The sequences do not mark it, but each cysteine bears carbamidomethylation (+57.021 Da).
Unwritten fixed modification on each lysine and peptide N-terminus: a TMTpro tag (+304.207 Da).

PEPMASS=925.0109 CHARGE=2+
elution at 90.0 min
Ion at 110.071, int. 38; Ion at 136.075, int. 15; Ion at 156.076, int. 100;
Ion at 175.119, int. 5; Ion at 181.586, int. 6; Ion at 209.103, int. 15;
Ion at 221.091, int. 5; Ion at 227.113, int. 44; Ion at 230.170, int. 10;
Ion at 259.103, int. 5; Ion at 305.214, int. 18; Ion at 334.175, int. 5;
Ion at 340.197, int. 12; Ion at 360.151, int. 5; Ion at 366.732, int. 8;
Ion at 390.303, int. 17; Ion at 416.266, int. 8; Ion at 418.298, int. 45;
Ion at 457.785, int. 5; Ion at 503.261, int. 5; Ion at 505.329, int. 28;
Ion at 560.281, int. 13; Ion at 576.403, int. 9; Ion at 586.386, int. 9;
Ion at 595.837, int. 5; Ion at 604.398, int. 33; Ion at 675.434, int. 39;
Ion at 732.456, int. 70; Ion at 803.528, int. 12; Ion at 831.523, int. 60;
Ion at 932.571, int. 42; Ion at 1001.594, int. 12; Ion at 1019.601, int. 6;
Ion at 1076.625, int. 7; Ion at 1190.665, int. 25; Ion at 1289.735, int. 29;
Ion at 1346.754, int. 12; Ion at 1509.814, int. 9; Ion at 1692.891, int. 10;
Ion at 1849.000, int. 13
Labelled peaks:
* 156.076 = y1
* 227.113 = y2
* 340.197 = y3
* 503.261 = y4
* 560.281 = y5
* 418.298 = b1
* 505.329 = b2
* 604.398 = b3
* 675.434 = b4
* 732.456 = b5
* 831.523 = b6
* 932.571 = b7
* 1019.601 = b8
* 1076.625 = b9
* 1190.665 = b10
* 1289.735 = b11
* 1346.754 = b12
* 1509.814 = b13
* 209.103 = y2-H2O
* 586.386 = b3-H2O
* 1001.594 = b8-H2O
* 390.303 = a1
* 576.403 = a3
* 803.528 = a6
* 1849.000 = precursor
* 221.091 = internal GY
* 259.103 = internal SGN
* 334.175 = internal GYL
* 360.151 = internal TSGN
* 110.071 = imm H
* 136.075 = imm Y
* 305.214 = whole tag
Call: ISVAGVTSGNVGYLAH
Est. probability: 99%
Next best: none
Modifications: only the fixed ones
Calculated mass: 1848.0066 Da
Explained intensity: 93%
Specificity: one end was not made by the enzyme
Residues the ladder does not order: none

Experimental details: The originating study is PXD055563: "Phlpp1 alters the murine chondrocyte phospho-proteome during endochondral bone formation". Source organism: Mus musculus. Experimental condition: material: chondrocytes; extract: total protein (unenriched); fraction: 11. Proteolytic enzyme: trypsin. Measured on Orbitrap Fusion Lumos.